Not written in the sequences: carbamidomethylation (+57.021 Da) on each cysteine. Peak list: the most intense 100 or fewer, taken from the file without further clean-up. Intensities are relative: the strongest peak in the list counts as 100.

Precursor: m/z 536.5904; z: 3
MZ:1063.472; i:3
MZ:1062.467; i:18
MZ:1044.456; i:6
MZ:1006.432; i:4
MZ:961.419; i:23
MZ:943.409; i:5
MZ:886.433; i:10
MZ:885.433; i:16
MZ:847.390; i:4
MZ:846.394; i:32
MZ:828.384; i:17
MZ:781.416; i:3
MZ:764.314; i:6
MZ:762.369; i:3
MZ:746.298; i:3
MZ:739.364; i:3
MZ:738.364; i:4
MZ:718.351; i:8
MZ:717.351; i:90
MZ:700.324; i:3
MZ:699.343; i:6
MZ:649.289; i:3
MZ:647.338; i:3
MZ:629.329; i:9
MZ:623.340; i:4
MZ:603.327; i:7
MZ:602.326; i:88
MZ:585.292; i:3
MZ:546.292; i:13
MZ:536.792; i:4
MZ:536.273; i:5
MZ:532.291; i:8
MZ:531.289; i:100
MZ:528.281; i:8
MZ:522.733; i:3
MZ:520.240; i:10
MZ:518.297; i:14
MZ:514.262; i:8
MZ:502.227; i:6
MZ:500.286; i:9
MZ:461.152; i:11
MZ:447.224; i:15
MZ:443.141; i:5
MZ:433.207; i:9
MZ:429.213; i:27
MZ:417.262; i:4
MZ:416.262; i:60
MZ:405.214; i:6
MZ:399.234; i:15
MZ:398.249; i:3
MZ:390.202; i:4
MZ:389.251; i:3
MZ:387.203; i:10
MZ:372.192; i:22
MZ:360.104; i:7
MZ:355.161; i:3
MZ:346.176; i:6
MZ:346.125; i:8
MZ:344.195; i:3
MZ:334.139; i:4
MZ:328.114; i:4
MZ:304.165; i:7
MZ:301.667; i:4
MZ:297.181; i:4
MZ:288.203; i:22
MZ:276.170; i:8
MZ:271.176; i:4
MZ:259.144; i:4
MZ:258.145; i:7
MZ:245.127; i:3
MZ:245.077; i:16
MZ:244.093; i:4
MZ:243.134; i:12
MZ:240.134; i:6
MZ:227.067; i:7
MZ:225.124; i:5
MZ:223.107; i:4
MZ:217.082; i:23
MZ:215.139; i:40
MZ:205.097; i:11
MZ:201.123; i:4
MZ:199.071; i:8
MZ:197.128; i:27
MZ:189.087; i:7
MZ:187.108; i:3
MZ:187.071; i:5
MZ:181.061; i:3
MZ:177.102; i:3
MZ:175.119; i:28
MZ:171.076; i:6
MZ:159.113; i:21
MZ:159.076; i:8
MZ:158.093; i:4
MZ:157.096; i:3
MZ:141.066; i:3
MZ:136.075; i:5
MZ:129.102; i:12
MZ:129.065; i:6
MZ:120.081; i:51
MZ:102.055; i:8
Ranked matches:
1) EIFGVTDEDADQLR - 0.99
Formula: C68H106N18O27 | Bonds covered: 12 of 13 | Organism: Pisum sativum | Order taken from the database: E1-I2
Fragment annotation: 102.055 = a1, 120.081 = immonium F, 129.102 = internal-GV-CO, 157.096 = internal-GV, 158.093 = y1-NH3, 159.076 = internal-DA-CO, 175.119 = y1, 177.102 = internal-FG-CO, 187.071 = internal-DA, 189.087 = internal-TD-CO, 199.071 = internal-TD-H2O, 201.123 = internal-VT, 205.097 = internal-FG, 215.139 = a2, 217.082 = internal-TD, 225.124 = b2-H2O, 227.067 = internal-DE-H2O, 240.134 = internal-GVT-H2O, 243.134 = b2, 244.093 = internal-DQ, 245.077 = internal-DE, 258.145 = internal-GVT, 271.176 = y2-NH3, 288.203 = y2, 301.667 = y5++, 304.165 = internal-FGV, 328.114 = internal-TDE-H2O, 346.125 = internal-TDE, 360.104 = internal-DED, 372.192 = b3-H2O, 390.202 = b3, 398.249 = y3-H2O, 399.234 = y3-NH3, 405.214 = internal-FGVT, 416.262 = y3, 417.262 = y3 13C, 429.213 = b4-H2O, 447.224 = b4, 461.152 = internal-TDED, 514.262 = y4-NH3, 518.297 = a5, 522.733 = y9-H2O++, 528.281 = b5-H2O, 531.289 = y4, 532.291 = y4 13C, 546.292 = b5, 602.326 = y5, 603.327 = y5 13C, 629.329 = b6-H2O, 647.338 = b6, 699.343 = y6-H2O, 700.324 = y6-NH3, 717.351 = y6, 718.351 = y6 13C, 762.369 = b7, 828.384 = y7-H2O, 846.394 = y7, 847.390 = y7 13C, 943.409 = y8-H2O, 961.419 = y8, 1006.432 = b9, 1044.456 = y9-H2O, 1062.467 = y9, 1063.472 = y9 13C

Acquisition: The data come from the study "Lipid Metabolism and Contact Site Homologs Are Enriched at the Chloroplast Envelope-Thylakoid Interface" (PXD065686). Biological source: Lathyrus oleraceus. Sample details: material: chloroplast membrane fraction; extract: sucrose gradient membrane fraction, in-gel tryptic digest. Peptides were generated by digestion with trypsin. Instrument | Orbitrap Eclipse.